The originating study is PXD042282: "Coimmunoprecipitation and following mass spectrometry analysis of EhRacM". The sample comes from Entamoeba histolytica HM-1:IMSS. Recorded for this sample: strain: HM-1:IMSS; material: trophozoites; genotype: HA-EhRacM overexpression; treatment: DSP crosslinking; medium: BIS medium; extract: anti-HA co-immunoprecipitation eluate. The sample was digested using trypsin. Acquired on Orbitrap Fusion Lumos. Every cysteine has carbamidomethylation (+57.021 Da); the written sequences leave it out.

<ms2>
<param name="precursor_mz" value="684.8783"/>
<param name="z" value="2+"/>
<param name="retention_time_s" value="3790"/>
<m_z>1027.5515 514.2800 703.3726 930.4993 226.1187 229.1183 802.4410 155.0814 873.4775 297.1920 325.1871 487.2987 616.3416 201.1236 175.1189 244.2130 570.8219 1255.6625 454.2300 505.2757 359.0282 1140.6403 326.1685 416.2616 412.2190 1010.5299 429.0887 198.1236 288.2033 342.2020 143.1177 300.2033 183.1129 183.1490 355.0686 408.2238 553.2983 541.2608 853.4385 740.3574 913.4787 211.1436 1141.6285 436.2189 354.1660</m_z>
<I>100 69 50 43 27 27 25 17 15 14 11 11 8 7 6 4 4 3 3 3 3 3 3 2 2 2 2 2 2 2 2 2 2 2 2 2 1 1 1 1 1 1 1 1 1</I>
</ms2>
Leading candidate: IDIPGAVSEAQLR (firm)
Modified residues: none
Elemental formula: C59H101N17O20
Monoisotopic mass: 1367.7409 Da
Error: +0.9 ppm
Share of listed intensity explained: 91%
Stretches of unproven order: none
Peak identities: 1027.5515 y10; 514.2800 y10^2; 703.3726 y6; 930.4993 y9; 226.1187 int. PGA; 229.1183 b2; 802.4410 y7; 155.0814 int. PG; 873.4775 y8; 325.1871 int. PGAV; 487.2987 y4; 616.3416 y5; 201.1236 a2; 175.1189 y1; 570.8219 y11^2; 1255.6625 y12; 505.2757 y10-H2O^2; 1140.6403 y11; 326.1685 int. DIP; 416.2616 y3; 412.2190 int. PGAVS; 1010.5299 y10-NH3; 288.2033 y2; 342.2020 b3; 183.1490 int. IP-CO; 541.2608 int. PGAVSE; 913.4787 y9-NH3; 211.1436 int. IP